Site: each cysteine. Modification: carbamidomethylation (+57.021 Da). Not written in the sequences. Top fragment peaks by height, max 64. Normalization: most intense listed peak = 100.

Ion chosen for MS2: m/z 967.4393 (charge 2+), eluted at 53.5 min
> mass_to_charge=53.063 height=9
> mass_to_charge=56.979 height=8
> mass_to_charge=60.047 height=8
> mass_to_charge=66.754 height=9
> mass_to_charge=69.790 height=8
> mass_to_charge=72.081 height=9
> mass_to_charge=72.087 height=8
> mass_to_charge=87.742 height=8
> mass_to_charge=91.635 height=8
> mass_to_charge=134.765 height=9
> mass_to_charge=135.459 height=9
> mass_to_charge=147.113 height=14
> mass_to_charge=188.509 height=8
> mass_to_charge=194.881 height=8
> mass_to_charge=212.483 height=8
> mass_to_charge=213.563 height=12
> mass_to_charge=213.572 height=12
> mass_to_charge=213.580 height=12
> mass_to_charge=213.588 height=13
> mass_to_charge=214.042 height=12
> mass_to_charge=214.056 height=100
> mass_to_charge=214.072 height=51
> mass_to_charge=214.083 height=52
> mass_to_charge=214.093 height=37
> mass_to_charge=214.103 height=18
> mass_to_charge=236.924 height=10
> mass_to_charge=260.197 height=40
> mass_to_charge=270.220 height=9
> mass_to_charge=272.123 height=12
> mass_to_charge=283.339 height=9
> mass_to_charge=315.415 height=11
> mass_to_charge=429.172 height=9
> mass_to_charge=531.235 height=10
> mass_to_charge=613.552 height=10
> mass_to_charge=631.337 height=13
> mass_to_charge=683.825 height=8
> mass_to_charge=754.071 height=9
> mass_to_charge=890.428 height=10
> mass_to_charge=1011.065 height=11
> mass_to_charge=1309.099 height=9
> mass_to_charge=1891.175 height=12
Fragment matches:
m/z 147.11: y1
m/z 260.20: y2
m/z 631.34: y5
m/z 890.43: y7
m/z 272.12: b3
m/z 72.08: imm(V)
Candidate: DGVSEGQYAHCVNQELK - 90%
Modifications: only the fixed ones
Formula: C80H124N24O30S
Calculated monoisotopic mass: 1932.8636 Da
Explained intensity: 15%
From protein: Argonaute (CNAG_04609, J9VW13)

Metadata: Sampled organism(s): Cryptococcus neoformans VNI. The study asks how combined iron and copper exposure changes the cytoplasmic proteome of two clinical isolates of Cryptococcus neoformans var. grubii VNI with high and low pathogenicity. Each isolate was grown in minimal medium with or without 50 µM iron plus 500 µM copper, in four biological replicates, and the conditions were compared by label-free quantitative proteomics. Recorded for this sample: strain: clinical isolate 2807 (VNI); material: cytoplasmic protein extract of yeast cells; medium: minimal medium. Enzyme used for proteolysis: trypsin. The mass spectrometer used for acquisition was Q Exactive HF.